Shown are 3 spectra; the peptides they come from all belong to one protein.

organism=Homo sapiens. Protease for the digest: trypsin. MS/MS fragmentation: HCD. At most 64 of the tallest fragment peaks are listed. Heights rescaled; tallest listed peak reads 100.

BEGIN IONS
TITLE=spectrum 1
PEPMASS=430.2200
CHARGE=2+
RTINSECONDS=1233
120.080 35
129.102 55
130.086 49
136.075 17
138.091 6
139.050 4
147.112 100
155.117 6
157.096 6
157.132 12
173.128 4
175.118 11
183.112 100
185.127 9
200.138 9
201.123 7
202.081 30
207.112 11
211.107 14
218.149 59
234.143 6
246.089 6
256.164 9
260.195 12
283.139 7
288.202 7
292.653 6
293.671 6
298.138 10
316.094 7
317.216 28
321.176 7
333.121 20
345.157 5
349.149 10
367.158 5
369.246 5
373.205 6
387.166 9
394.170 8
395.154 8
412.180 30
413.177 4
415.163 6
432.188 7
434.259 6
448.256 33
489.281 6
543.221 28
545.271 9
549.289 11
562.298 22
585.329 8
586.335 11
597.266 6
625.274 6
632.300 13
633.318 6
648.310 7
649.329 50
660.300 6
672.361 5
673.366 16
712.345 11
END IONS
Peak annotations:
| m/z | ion |
|---|---|
| 147.112 | y1 +K |
| 218.149 | y2 +A |
| 317.216 | y3 +V |
| 448.256 | y4 +M |
| 562.298 | y5 +N |
| 649.329 | y6 +S |
| 211.107 | b2 +[-17.0265]-QV |
| 298.138 | b3 +S |
| 412.180 | b4 +N |
| 543.221 | b5 +M |
| 129.102 | y1-H2O |
| 130.086 | y1-NH3 |
| 200.138 | y2-H2O |
| 201.123 | y2-NH3 |
| 545.271 | y5-NH3 |
| 632.300 | y6-NH3 |
| 394.170 | b4-H2O |
| 395.154 | b4-NH3 |
| 183.112 | a2 |
| 202.081 | internal-SN |
| 246.089 | internal-NM |
| 333.121 | internal-SNM |
| 345.157 | internal-NMV |
| 432.188 | internal-VSNM |
Peptide candidates:
1. [-17.0265]-QVSNMVAK 99%

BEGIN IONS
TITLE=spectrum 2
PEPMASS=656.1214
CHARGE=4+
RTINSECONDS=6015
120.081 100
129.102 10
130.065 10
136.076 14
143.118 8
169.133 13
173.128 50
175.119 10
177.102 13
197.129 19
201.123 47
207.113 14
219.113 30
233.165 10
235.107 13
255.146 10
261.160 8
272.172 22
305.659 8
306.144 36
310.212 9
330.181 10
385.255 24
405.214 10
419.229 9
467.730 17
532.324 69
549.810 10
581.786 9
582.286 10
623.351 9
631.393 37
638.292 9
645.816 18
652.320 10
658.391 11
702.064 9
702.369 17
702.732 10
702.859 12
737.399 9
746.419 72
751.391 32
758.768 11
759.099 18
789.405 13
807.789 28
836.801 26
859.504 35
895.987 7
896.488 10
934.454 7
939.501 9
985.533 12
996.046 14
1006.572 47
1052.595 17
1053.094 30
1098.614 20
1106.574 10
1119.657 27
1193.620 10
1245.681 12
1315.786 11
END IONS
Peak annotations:
| m/z | ion |
|---|---|
| 175.119 | y1 +R |
| 272.172 | y2 +P |
| 385.255 | y3 +L |
| 532.324 | y4 +F |
| 631.393 | y5 +V |
| 746.419 | y6 +D |
| 859.504 | y7 +L |
| 1006.572 | y8 +F |
| 1119.657 | y9 +I |
| 1315.786 | y11 +PV |
| 658.391 | y11²⁺ |
| 1052.595 | y17²⁺ |
| 702.064 | y17³⁺ |
| 758.768 | y19³⁺ +AV |
| 807.789 | y20³⁺ +F |
| 836.801 | y21³⁺ +S |
| 201.123 | b2 +LS |
| 419.229 | b4 +FA |
| 996.046 | b17²⁺ |
| 255.146 | y2-NH3 |
| 1245.681 | y21-H2O²⁺ |
| 330.181 | b3-H2O |
| 173.128 | a2 |
| 169.133 | internal-VP-CO |
| 197.129 | internal-VP |
| 207.113 | internal-SF-CO |
| 219.113 | internal-FA |
| 233.165 | internal-IF-CO |
| 235.107 | internal-SF |
| 261.160 | internal-IF |
| 306.144 | internal-SFA |
| 310.212 | internal-PVI |
| 405.214 | internal-SFAV |
| 789.405 | internal-PFREMK |
| 120.081 | imm F |
| 759.099 | y19³⁺ M+1 |
| 1053.094 | y17²⁺ M+1 |
Peptide candidates:
1. LSFAVPFREMKPVIFLDVFLPR 99%

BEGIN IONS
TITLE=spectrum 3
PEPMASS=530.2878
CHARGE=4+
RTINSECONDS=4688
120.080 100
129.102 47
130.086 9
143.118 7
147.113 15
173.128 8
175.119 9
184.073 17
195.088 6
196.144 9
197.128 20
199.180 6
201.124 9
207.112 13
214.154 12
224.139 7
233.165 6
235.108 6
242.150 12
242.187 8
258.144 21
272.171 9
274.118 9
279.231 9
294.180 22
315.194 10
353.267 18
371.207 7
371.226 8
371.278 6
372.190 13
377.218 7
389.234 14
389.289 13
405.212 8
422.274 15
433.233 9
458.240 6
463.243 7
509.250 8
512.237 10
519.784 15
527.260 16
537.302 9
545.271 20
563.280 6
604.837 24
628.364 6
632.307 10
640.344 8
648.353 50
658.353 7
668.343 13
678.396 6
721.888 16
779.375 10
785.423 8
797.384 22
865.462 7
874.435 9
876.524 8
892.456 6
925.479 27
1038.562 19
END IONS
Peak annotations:
| m/z | ion |
|---|---|
| 147.113 | y1 +K |
| 294.180 | y2 +F |
| 422.274 | y3 +K |
| 537.302 | y4 +D |
| 668.343 | y5 +M |
| 797.384 | y6 +E |
| 925.479 | y7 +K |
| 463.243 | y7²⁺ |
| 1038.562 | y8 +L |
| 519.784 | y8²⁺ |
| 604.837 | y10²⁺ +GI |
| 648.353 | y11²⁺ +S |
| 721.888 | y12²⁺ +F |
| 865.462 | y15²⁺ +SSL |
| 433.233 | y15⁴⁺ |
| 242.150 | b2 +QL |
| 563.280 | b5 +FSS |
| 129.102 | y1-H2O |
| 130.086 | y1-NH3 |
| 779.375 | y6-H2O |
| 224.139 | b2-H2O |
| 371.207 | b3-H2O |
| 372.190 | b3-NH3 |
| 458.240 | b4-H2O |
| 545.271 | b5-H2O |
| 658.353 | b6-H2O |
| 892.456 | b8-H2O |
| 214.154 | a2 |
| 173.128 | internal-SL-CO |
| 201.124 | internal-SL |
| 207.112 | internal-FS-CO |
| 235.108 | internal-FS |
| 242.187 | internal-LK |
| 258.144 | internal-KE |
| 371.226 | internal-LKE |
| 405.212 | internal-LFSG |
| 120.080 | imm F |
Peptide candidates:
1. QLFSSLFSGILKEMDKFK 99%

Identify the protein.
DNA-dependent protein kinase catalytic subunit (PRKDC, P78527).